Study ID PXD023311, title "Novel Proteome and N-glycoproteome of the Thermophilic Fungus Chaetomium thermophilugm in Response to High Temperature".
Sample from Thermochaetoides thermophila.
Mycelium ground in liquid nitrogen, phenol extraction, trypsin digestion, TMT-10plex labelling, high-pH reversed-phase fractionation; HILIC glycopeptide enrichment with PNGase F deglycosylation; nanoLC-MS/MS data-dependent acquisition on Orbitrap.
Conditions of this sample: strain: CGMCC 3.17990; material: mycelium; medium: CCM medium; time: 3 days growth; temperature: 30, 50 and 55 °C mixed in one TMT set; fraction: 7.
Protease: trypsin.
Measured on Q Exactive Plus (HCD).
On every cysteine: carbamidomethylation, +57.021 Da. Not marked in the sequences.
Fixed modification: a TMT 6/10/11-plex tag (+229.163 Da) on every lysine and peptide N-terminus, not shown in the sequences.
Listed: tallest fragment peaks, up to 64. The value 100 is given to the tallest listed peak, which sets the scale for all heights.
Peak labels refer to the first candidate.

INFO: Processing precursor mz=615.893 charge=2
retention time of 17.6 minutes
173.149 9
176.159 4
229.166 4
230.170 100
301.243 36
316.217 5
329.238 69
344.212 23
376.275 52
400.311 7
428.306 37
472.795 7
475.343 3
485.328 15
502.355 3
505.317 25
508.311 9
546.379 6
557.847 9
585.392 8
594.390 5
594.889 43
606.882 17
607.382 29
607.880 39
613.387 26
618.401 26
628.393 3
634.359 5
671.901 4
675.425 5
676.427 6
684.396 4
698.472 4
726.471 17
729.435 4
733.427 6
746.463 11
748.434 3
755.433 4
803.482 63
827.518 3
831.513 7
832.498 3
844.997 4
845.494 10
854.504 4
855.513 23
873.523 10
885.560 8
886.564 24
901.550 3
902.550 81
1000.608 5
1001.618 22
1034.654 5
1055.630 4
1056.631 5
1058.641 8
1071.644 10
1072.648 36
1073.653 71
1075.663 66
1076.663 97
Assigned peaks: 230.170 is tag ion | 301.243 is a1 | 329.238 is b1 | 376.275 is y1 | 400.311 is a2 | 428.306 is b2 | 485.328 is b3 | 505.317 is y2 | 585.392 is a4 | 606.882 is parent-18(2+) | 607.382 is parent-17(2+) | 607.880 is parent-17(2+) isotope | 613.387 is b4 | 618.401 is y3 | 698.472 is a5 | 726.471 is b5 | 729.435 is y4-17 | 746.463 is y4 | 803.482 is y5 | 827.518 is a6 | 855.513 is b6 | 902.550 is y6
Best match: VVGQLEK
P(correct): 99%
Mods: only the fixed ones
Molecular formula: C50[13C]8H101N11[15N]2O15
Intensity explained: 55%
Bond coverage: 6 of 6
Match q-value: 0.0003
Precursor neutral mass: 1229.771 Da
Order not shown by the fragments: none